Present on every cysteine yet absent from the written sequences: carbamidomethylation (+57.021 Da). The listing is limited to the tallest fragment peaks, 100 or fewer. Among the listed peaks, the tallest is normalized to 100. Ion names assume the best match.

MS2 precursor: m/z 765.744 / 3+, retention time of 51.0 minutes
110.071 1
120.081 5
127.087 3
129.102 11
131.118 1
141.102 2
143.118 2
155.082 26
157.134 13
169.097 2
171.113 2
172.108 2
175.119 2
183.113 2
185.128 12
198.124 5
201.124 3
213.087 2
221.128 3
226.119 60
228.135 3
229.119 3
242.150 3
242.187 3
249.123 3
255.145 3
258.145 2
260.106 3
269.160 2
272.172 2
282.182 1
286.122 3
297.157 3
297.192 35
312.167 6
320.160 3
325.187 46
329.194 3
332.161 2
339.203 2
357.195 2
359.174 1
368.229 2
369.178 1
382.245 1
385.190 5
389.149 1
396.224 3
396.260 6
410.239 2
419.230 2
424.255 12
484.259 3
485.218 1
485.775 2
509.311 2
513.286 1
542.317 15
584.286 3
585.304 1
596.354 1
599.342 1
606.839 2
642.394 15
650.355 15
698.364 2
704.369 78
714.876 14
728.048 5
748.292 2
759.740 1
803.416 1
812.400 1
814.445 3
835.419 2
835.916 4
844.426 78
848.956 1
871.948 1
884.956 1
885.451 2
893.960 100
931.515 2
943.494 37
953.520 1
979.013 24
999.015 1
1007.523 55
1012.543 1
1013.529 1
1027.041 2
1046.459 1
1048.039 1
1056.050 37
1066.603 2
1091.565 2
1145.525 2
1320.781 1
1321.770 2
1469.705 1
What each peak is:
175.119: y1
272.172: y2
329.194: y3
642.394: y6
814.445: y8
485.775: y9^2
542.317: y10^2
606.839: y11^2
650.355: y12^2
714.876: y13^2
844.426: y15^2
893.960: y16^2
943.494: y17^2
979.013: y18^2
1007.523: y19^2
1056.050: y20^2
704.369: y20^3
1091.565: y21^2
728.048: y21^3
185.128: b2
282.182: b3
339.203: b4
410.239: b5
509.311: b6
255.145: y2-17
312.167: y3-17
953.520: y9-17
1066.603: y10-17
835.419: y15-18^2
835.916: y15-17^2
884.956: y16-18^2
885.451: y16-17^2
999.015: y19-17^2
157.134: a2
382.245: a5
759.740: p-18^3
127.087: internal PG-28
141.102: internal AP-28
143.118: internal AV-28
155.082: internal PG
169.097: internal AP
171.113: internal AV
183.113: internal VT-18
201.124: internal VT
226.119: internal APG
228.135: internal GAV
229.119: internal VE
260.106: internal VC
297.157: internal APGA
325.187: internal PGAV
359.174: internal VVC
389.149: internal CVE
424.255: internal PGAVV
584.286: internal PGAVVC
Candidate sequences:
1. IAPGAVVCVESEIRGDVTIGPR (99%)
Mods: only the fixed ones
Chemical formula: C98H167N29O32S
Bonds covered: 17 of 21
Protein match: Dynactin subunit 6 (DCTN6, O00399)
Species: Homo sapiens
Stretches of unproven order: C8-V9, G15-D16, V17-I19

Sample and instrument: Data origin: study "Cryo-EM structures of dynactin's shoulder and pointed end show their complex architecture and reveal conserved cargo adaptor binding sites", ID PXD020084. The analysed material came from Homo sapiens. Sample details: run type: fraction series; material: purified dynactin complex from brain; treatment: BS3 crosslinking; dose: 1.5 mM BS3; time: 2 hours crosslinking at 4 °C; extract: peptide size exclusion crosslink enrichment; fraction: SEC fraction 10. Proteolysis was carried out with trypsin. Recorded on Orbitrap Fusion Lumos.